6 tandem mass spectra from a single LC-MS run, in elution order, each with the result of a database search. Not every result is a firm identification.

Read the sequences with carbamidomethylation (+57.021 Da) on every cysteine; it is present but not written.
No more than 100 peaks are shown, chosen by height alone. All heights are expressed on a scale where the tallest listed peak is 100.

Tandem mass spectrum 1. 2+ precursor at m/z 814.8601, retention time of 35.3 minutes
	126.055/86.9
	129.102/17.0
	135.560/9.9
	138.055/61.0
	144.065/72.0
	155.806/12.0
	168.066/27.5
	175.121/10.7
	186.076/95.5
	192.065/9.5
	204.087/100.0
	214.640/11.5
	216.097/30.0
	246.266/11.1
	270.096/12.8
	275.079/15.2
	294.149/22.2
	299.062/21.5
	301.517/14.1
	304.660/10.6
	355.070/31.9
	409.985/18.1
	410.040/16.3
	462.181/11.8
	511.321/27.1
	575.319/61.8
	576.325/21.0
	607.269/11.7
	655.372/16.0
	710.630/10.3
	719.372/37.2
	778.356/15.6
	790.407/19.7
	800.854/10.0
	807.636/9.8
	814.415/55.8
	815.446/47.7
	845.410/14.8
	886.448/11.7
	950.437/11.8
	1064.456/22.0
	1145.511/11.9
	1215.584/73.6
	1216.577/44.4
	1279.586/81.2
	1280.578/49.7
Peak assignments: no assignments
Potential peptides: unassigned

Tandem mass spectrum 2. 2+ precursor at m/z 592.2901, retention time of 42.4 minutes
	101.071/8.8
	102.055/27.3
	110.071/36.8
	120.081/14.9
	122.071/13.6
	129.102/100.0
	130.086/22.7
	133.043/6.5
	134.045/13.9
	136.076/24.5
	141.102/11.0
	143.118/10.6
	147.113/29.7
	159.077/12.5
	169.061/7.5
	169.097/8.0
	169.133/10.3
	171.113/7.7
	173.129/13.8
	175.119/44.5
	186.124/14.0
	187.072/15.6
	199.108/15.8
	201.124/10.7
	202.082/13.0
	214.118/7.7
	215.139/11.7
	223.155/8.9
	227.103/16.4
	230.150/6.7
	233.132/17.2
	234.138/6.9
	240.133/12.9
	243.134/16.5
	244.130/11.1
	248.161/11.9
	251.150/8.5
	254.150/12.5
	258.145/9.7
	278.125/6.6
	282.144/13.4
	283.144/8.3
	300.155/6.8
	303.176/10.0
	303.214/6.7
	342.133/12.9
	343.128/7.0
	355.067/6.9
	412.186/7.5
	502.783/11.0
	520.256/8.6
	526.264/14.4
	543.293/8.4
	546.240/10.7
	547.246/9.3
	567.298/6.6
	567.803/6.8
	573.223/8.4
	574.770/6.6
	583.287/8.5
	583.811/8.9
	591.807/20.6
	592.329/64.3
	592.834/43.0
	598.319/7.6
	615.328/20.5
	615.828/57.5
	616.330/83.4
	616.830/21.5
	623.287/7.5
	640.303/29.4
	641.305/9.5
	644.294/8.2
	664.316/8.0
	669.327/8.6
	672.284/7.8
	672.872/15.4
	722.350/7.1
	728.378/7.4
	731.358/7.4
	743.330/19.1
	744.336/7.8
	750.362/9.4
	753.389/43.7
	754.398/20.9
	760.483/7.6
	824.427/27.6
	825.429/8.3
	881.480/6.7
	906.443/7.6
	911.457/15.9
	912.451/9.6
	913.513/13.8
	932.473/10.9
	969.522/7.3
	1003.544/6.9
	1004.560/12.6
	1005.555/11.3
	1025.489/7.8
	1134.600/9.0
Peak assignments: imm. Y at 136.076, b2 at 159.077, y1 at 175.119, b4-NH3 at 343.128, y4 at 526.264, prec-H2O^2+ at 583.287, y5-NH3 at 623.287, y5 at 640.303, y5 isotope at 641.305, y6 at 753.389, y6 isotope at 754.398, y7 at 824.427, y7 isotope at 825.429, y8 at 911.457, y9 at 1025.489
Potential peptides:
1. ASNSALNTSYR, probability 0.98
Monoisotopic mass: 1182.5629 Da
Source protein: Myosin tail domain-containing protein (DPMN_036197, A0A9D4MAI0)
Residues the ladder does not order: A1-S2, T8-Y10

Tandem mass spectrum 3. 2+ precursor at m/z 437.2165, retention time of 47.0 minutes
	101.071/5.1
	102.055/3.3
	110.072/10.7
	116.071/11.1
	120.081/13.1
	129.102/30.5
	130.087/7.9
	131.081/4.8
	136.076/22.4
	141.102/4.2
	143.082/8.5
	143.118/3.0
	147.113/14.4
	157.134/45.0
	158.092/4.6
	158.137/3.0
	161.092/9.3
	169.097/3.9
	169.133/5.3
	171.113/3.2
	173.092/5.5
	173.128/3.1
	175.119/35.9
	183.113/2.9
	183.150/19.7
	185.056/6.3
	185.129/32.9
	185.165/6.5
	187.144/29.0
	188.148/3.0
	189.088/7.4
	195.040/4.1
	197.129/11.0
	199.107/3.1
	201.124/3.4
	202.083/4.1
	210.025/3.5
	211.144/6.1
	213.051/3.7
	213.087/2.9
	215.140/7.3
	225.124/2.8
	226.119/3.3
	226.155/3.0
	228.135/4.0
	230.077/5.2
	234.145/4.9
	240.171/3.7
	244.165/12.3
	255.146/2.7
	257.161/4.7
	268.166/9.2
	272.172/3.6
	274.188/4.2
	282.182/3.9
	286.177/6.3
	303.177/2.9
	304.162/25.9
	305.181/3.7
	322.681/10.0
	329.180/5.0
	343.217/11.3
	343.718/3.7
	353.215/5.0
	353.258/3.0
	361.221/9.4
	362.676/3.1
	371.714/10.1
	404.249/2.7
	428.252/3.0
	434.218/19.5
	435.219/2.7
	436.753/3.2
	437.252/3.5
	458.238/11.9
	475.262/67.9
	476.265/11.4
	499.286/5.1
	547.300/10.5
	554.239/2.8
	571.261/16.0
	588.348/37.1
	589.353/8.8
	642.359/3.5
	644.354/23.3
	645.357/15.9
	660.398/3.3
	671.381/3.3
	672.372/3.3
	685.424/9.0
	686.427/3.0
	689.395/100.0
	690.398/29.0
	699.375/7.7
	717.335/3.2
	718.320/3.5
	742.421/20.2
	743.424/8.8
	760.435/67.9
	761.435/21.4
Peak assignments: imm. Q at 101.071, y1-NH3 at 158.092, y1 at 175.119, a2 at 202.083, b2-NH3 at 213.051, b2 at 230.077, y2 at 303.177, y5^2+ at 322.681, y3 at 434.218, y3 isotope at 435.219, y4 at 547.300, y5 at 644.354, y5 isotope at 645.357
Potential peptides:
1. DNPIMQR, probability 0.80

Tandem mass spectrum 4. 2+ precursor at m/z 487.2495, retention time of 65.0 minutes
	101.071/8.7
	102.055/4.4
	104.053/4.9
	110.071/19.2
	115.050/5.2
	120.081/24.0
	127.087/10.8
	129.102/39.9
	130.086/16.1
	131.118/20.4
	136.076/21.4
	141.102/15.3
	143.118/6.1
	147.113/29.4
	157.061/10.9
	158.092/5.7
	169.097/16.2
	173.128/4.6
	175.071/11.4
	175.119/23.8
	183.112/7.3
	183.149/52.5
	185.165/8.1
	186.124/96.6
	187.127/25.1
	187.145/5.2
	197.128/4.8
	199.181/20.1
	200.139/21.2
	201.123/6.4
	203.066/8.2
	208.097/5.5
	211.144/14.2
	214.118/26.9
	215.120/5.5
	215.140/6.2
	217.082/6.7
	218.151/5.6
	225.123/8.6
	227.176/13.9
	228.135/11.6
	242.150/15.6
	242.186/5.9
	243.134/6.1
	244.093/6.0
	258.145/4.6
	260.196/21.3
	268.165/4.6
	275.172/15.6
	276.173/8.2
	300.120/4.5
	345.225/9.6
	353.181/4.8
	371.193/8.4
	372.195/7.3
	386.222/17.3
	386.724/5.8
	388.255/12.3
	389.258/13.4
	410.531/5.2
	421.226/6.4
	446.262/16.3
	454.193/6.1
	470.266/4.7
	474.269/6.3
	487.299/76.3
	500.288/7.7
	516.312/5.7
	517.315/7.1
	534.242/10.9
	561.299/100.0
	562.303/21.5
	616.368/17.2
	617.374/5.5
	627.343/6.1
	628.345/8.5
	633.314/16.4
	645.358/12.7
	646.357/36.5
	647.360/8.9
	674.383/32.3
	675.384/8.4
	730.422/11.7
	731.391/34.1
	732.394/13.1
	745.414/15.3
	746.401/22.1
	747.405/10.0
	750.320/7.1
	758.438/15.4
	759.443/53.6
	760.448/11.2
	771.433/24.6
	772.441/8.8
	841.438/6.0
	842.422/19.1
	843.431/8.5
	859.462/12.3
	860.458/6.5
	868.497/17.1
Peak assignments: imm. E at 102.055, y1-NH3 at 158.092, a2 at 175.071, y1 at 175.119, b2 at 203.066, b3 at 300.120, y3 at 345.225, y7^2+ at 386.222, y7^2+ isotope at 386.724, y4 at 474.269, y5 at 561.299, y5 isotope at 562.303, y6 at 674.383, y6 isotope at 675.384, y7 at 771.433, y7 isotope at 772.441
Potential peptides:
1. SDPISEIGR, probability 0.98
Monoisotopic mass: 972.4876 Da
Residues the ladder does not order: S1-D2, I7-G8
Probably mixed in: NVIEQLGAK/2 at m/z 486.28, with y1 at 147.113, b2 at 214.118, y2 at 218.151, y3 at 275.172, y4 at 388.255, y5 at 516.312, y6 at 645.358, y7 at 758.438

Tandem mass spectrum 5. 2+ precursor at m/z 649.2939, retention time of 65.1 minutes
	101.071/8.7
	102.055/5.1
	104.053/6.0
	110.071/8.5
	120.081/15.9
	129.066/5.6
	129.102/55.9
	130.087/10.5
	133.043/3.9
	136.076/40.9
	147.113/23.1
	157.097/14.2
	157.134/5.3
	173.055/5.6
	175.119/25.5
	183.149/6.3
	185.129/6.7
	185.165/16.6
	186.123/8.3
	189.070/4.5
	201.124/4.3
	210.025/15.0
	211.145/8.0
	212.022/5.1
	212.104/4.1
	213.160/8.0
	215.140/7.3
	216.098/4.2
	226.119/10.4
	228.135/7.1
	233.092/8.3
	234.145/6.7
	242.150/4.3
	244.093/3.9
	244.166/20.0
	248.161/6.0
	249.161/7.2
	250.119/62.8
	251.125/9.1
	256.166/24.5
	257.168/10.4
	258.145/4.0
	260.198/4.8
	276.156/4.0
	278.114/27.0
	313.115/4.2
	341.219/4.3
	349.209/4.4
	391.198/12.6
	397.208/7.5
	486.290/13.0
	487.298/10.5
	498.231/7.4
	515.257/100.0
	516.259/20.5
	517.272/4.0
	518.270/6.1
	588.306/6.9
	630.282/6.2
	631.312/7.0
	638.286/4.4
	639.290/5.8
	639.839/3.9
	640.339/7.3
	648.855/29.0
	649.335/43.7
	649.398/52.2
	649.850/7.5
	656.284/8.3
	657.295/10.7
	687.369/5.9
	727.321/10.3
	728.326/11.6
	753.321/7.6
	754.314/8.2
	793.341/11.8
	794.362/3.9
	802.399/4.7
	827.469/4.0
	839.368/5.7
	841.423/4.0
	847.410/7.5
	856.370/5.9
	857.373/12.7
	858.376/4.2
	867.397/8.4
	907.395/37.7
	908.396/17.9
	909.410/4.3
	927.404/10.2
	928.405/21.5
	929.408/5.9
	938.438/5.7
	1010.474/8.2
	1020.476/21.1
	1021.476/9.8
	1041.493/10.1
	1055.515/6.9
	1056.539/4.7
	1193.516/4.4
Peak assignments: imm. E at 102.055, imm. Y at 136.076, y1 at 175.119, a2 at 250.119, a2 isotope at 251.125, b2 at 278.114, b3 at 391.198, y4-NH3 at 498.231, y4 at 515.257, y4 isotope at 516.259, y5 at 630.282, y6 at 793.341, y7 at 907.395, y7 isotope at 908.396, y8 at 1020.476, y8 isotope at 1021.476
Potential peptides:
1. NYINYDPNER, probability 0.95
Monoisotopic mass: 1296.5735 Da
Residues the ladder does not order: N1-Y2, P7-E9

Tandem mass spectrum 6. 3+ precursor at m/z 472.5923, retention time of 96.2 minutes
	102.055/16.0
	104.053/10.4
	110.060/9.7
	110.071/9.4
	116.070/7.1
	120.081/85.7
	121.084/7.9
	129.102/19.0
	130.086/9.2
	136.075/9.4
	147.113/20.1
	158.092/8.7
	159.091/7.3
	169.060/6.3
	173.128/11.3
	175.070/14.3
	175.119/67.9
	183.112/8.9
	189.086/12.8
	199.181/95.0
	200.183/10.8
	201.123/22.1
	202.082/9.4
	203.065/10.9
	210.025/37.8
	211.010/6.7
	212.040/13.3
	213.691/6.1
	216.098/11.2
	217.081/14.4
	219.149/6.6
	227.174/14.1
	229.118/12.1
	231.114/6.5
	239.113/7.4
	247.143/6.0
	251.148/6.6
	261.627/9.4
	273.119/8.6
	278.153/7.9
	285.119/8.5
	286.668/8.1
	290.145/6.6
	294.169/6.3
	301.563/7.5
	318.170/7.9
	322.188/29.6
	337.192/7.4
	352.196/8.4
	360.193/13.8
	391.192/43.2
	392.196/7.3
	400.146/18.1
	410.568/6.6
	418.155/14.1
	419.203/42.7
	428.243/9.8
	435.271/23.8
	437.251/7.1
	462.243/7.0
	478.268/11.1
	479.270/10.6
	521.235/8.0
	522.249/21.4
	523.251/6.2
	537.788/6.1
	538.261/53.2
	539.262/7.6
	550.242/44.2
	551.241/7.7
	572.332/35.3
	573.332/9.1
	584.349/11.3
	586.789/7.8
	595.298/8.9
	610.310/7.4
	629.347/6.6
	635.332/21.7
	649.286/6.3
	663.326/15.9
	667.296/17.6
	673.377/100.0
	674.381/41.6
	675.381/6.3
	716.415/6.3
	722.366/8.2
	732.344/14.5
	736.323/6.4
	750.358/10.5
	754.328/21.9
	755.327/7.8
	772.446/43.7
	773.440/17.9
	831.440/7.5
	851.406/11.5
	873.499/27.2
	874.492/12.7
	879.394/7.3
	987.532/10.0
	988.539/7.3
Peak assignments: no assignments
Potential peptides: none found

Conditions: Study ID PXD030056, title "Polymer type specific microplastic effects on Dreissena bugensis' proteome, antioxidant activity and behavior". organism=Dreissena rostriformis bugensis. The sample: material: digestive gland. The protein sample was treated with trypsin for digestion. Measured on Q Exactive HF-X.